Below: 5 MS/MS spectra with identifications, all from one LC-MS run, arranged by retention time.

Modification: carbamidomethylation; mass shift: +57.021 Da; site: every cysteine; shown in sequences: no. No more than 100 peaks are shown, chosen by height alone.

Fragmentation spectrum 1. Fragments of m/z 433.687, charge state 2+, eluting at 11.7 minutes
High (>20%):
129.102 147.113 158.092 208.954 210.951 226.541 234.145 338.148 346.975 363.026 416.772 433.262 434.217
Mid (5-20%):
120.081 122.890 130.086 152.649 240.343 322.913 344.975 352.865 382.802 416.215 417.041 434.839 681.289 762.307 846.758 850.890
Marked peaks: 147.113 [y1], 234.145 [y2], 681.289 [y6], 129.102 [y1-H2O], 130.086 [y1-NH3], 158.092 [a2]
Sequence: NAM(ox)DNASK
Posterior probability: 90%
Also possible: -

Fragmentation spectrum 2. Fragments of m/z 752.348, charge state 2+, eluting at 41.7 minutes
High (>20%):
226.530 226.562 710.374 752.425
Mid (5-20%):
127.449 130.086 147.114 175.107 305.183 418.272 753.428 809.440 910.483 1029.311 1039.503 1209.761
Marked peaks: 147.114 [y1], 305.183 [y3], 418.272 [y4], 710.374 [y6], 809.440 [y7], 910.483 [y8], 130.086 [y1-NH3], 175.107 [a2]
Sequence: TTDM(ox)ETVYELGTK
Posterior probability: 99%
Also possible: -

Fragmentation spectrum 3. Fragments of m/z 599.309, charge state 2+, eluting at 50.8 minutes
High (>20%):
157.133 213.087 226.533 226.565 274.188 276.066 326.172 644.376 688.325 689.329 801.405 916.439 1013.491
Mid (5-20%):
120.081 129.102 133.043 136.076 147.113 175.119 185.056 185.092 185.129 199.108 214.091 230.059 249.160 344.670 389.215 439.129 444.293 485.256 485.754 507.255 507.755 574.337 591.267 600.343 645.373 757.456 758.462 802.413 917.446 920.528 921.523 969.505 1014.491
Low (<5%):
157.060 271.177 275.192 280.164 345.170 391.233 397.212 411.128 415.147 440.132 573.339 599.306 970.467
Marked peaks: 175.119 [y1], 274.188 [y2], 389.215 [y3], 591.267 [y5], 688.325 [y6], 344.670 [y6^2], 801.405 [y7], 916.439 [y8], 1013.491 [y9], 507.255 [y9^2], 185.129 [b2], 397.212 [b4], 157.133 [a2], 599.306 [precursor^2], 185.092 [internal PS], 213.087 [internal PD], 326.172 [internal LPD], 415.147 [internal PSDD], 214.091 [internal PD iso1], 275.192 [y2 iso1], 345.170 [y6^2 iso1], 507.755 [y9^2 iso1], 689.329 [y6 iso1], 802.413 [y7 iso1], 917.446 [y8 iso1], 1014.491 [y9 iso1]
Sequence: ALPDLPSDDVR
Posterior probability: 99%
Also possible: -
Likely also present: CDYIAEGVIR [z=2] - 276.066 [b2], 439.129 [b3], 444.293 [y4], 573.339 [y5], 644.376 [y6], 757.456 [y7], 920.528 [y8]

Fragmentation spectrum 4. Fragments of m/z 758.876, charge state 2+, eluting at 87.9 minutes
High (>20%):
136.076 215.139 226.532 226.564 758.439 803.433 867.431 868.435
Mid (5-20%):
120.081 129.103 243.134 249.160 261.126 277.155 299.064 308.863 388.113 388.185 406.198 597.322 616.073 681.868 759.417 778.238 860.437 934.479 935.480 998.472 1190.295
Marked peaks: 867.431 [y7], 998.472 [y8], 243.134 [b2], 406.198 [b3], 129.103 [y1-H2O], 803.433 [y7-CH4SO], 388.185 [b3-H2O], 215.139 [a2], 120.081 [immonium F], 136.076 [immonium Y], 868.435 [y7 iso1]
Sequence: EIYLMPFM(ox)ISEK
Posterior probability: 90%
Also possible: -

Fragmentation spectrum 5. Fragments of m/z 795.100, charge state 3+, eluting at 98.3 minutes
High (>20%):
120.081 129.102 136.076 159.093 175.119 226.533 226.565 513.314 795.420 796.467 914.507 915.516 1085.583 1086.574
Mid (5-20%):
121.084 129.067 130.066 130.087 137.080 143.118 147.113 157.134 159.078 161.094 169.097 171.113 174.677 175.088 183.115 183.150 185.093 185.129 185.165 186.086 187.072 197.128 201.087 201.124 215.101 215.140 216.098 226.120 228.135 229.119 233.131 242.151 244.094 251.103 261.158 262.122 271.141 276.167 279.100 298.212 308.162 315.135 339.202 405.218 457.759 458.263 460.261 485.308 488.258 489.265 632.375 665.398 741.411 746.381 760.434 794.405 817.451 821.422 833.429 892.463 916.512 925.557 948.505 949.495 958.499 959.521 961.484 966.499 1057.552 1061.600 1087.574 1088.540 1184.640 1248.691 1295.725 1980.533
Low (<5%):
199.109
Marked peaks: 175.119 [y1], 760.434 [y6], 817.451 [y7], 914.507 [y8], 457.759 [y8^2], 1085.583 [y10], 1184.640 [y11], 185.129 [b2], 298.212 [b3], 958.499 [b11], 1086.574 [b13], 157.134 [a2], 458.263 [y8^2 iso1], 915.516 [y8 iso1], 916.512 [y8 iso2], 1087.574 [b13 iso1]
Sequence: LALAGSM(ox)AGGIAGLVGNPGEILMVR
Posterior probability: 90%
Also possible: -

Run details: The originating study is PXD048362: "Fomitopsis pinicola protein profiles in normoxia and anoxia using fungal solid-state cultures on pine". The biological material was derived from Fomitopsis pinicola. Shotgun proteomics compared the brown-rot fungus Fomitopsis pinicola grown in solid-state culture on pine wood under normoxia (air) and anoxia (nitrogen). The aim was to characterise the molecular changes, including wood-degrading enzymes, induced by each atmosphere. Protease for the digest: trypsin. Spectra were acquired on Orbitrap Exploris 480.